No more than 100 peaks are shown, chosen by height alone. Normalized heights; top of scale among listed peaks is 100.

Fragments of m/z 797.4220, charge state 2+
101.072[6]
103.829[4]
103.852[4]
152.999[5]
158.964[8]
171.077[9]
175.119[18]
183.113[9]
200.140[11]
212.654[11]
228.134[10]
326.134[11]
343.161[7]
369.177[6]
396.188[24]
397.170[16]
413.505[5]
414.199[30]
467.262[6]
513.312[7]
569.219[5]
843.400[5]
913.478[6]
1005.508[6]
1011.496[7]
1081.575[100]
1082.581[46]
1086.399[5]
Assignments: a1+ = 101.072; y1+ = 175.119; a2+ = 200.140; b2+ = 228.134; b3-NH3+ = 326.134; b3+ = 343.161; b4-H2O+ = 396.188; b4-NH3+ = 397.170; b4+ = 414.199; y4+ = 513.312; y8+ = 913.478; y10+ = 1081.575; y10+ isotope = 1082.581
Match: QVDAVPANGQTPIQR
Conf.: secure
Not ruled out: none
Intensity explained: 76%; Protein: Fibronectin (FN1, P02751); Protein's organism: Homo sapiens; Stretches of unproven order: Q1-V2, P6-A7, N8-T11, P12-Q14

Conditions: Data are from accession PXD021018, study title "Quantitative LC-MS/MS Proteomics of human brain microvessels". This one is from Homo sapiens. Peptides were produced with trypsin as the protease. Mass spectrometer: Q Exactive HF. Fragmentation method: HCD.